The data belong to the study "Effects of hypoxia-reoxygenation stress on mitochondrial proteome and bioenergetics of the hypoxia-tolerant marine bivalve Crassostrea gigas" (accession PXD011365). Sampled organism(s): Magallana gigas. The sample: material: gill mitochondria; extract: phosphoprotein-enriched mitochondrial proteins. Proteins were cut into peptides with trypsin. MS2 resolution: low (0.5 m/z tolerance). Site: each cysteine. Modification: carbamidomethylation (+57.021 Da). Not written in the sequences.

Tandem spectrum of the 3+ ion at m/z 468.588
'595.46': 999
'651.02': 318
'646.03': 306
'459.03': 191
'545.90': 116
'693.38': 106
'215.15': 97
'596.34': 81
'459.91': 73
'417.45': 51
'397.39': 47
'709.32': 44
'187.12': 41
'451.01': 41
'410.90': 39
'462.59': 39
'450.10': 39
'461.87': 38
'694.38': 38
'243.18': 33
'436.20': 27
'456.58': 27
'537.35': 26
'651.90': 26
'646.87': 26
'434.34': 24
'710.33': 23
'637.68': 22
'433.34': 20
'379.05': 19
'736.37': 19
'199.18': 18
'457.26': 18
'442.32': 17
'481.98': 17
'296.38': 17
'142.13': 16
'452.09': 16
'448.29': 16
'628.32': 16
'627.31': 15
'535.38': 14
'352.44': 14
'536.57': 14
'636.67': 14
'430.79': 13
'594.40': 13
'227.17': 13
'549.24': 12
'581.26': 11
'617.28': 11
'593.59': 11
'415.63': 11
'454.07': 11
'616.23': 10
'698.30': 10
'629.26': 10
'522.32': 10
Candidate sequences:
* LTVQEGGMKELAK [0.99]
Modifications: none; Molecular formula: C60H106N16O20S; Explained intensity: 48%; Measured neutral mass: 1402.742 Da; Order not fixed by the main ion series: Q4-E5, G6-K13
Peak annotations: [(187.12, "a2"), (215.15, "b2"), (417.45, "y8^2"), (545.90, "y10^2"), (595.46, "y11^2"), (646.03, "y12^2")]